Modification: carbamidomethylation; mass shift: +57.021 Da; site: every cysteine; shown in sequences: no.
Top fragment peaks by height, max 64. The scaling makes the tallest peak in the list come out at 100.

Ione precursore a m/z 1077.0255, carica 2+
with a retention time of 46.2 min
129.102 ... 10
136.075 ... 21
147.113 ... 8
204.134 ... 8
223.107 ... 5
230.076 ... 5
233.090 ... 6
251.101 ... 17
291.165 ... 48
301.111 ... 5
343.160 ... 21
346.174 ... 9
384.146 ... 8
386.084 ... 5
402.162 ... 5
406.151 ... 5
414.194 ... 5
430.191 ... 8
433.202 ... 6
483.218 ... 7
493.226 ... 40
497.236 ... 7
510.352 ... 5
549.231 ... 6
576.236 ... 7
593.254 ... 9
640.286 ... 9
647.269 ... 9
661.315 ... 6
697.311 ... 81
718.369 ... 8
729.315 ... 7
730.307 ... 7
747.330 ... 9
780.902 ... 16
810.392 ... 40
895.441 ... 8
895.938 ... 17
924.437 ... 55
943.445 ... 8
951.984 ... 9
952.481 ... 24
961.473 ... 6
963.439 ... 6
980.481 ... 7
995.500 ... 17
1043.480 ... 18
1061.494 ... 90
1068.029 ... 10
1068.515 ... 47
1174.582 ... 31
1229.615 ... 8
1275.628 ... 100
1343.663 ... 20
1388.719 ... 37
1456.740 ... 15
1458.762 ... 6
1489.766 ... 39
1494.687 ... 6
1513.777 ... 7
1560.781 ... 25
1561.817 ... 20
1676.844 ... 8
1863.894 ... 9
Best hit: YSLNDATITLHNIGFSDSGK
P(correct): 99%
Formula: C94H145N25O33
Monoisotopic mass: 2152.0437 Da
Share of listed intensity explained: 83%
Cleavages seen: 17 of 19
From protein: Nectin-3 (NECTIN3, Q9NQS3)
Protein positions: 126-145
Protein's organism: Homo sapiens
Residues the ladder does not order: N4-D5, S16-D17
Fragment ions: y1-H2O at 129.102 | imm Y at 136.075 | y1 at 147.113 | y2 at 204.134 | a2 at 223.107 | internal ND at 230.076 | b2-H2O at 233.090 | b2 at 251.101 | y3 at 291.165 | internal NDA at 301.111 | internal LND at 343.160 | b3-H2O at 346.174 | internal NDAT at 402.162 | internal LNDA at 414.194 | internal SLND at 430.191 | y5 at 493.226 | b5-NH3 at 576.236 | b5 at 593.254 | y6 at 640.286 | b6-NH3 at 647.269 | y7 at 697.311 | b7-H2O at 747.330 | y15 2+ at 780.902 | y8 at 810.392 | y17 2+ at 895.441 | y9 at 924.437 | y18 2+ at 951.984 | b9-H2O at 961.473 | y19 2+ at 995.500 | y10-H2O at 1043.480 | y10 at 1061.494 | parent-H2O 2+ at 1068.029 | parent-NH3 2+ at 1068.515 | y11 at 1174.582 | b11 at 1229.615 | y12 at 1275.628 | b12 at 1343.663 | y13 at 1388.719 | b13 at 1456.740 | y14 at 1489.766 | b14 at 1513.777 | y15 at 1560.781

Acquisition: The analysed material came from Homo sapiens. Ion dissociation was performed by HCD.